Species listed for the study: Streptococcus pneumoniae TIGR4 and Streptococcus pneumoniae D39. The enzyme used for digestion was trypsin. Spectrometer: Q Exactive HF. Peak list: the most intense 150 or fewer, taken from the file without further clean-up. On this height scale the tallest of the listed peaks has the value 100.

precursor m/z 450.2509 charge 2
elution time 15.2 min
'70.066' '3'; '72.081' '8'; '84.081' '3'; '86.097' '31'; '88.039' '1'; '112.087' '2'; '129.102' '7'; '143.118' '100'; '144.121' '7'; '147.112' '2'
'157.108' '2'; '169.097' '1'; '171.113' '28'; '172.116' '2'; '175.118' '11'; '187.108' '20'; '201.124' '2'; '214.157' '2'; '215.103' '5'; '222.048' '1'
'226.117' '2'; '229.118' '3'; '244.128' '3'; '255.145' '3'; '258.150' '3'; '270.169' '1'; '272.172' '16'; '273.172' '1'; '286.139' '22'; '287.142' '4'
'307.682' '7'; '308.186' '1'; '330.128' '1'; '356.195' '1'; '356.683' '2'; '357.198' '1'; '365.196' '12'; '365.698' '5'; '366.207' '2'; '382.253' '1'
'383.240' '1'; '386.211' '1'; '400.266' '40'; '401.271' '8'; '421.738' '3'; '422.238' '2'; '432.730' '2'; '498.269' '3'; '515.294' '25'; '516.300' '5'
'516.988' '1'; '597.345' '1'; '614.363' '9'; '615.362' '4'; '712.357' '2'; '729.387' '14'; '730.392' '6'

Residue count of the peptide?
8 residues.

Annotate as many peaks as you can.
175.118 → y1 +R
272.172 → y2 +P
400.266 → y3 +K
515.294 → y4 +D
258.150 → y4²⁺
614.363 → y5 +V
307.682 → y5²⁺
729.387 → y6 +D
365.196 → y6²⁺
421.738 → y7²⁺ +L
171.113 → b2 +GL
286.139 → b3 +D
157.108 → y1-H2O
255.145 → y2-NH3
382.253 → y3-H2O
383.240 → y3-NH3
498.269 → y4-NH3
712.357 → y6-NH3
356.195 → y6-H2O²⁺
356.683 → y6-NH3²⁺
143.118 → a2
187.108 → DV-CO internal
201.124 → LD-CO internal
215.103 → DV internal
229.118 → LD internal
244.128 → DK internal
330.128 → DVD internal
70.066 → immonium P
72.081 → immonium V
84.081 → immonium K-NH3
86.097 → immonium L/I
88.039 → immonium D
112.087 → immonium R-NH3
144.121 → a2 13C
172.116 → b2 13C
287.142 → b3 13C
308.186 → y5²⁺ 13C
365.698 → y6²⁺ 13C
401.271 → y3 13C
422.238 → y7²⁺ 13C
516.300 → y4 13C
615.362 → y5 13C
730.392 → y6 13C

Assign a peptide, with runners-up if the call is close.
GLDVDKPR (confidence 99%)

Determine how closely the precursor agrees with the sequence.
Calculation gives m/z 450.2509, hence an error of 0.0 ppm.

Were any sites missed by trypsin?
The peptide contains none.